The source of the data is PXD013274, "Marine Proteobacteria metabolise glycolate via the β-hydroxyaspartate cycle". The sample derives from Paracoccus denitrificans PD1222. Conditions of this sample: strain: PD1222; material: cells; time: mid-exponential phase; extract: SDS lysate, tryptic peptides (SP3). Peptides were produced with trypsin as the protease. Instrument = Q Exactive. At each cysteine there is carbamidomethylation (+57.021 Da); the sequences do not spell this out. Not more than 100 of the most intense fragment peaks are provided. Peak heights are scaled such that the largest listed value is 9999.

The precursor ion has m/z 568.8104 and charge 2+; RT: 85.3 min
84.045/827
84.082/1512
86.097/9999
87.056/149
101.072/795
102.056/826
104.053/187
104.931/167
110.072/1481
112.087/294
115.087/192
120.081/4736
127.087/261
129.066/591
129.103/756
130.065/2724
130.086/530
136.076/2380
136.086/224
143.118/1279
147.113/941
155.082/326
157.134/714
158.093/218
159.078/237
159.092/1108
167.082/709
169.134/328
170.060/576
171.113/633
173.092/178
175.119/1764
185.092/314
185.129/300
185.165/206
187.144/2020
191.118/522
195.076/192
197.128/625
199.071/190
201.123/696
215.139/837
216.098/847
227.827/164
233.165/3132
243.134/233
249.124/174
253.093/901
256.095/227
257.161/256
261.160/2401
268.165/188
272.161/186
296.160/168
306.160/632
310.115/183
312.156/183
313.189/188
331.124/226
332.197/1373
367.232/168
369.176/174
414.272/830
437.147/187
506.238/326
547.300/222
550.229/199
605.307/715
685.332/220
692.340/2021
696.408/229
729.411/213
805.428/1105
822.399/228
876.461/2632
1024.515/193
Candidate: LFALSVAEMR [confident, 99%]
Modified residues: none; Precursor mass error: +0.2 ppm; Backbone bonds with an ion: 7 of 9; Protein match: Auxin Efflux Carrier (Pden_2148, A1B3Z6); Precursor neutral mass: 1135.606 Da; Order not fixed by the main ion series: L1-F2, A7-E8
Matched peaks:
84.045  imm. E-H2O
86.097  imm. L/I
102.056  imm. E
104.053  imm. M
112.087  imm. R-NH3
120.081  imm. F
143.118  internal-VA-CO
157.134  internal-AL-CO
158.093  y(1)-NH3
171.113  internal-VA
175.119  y(1)
185.129  internal-AL
201.123  internal-LS
233.165  a(2)
261.160  b(2)
272.161  internal-ALS
306.160  y(2)
332.197  b(3)
506.238  y(4)
605.307  y(5)
692.340  y(6)
805.428  y(7)
876.461  y(8)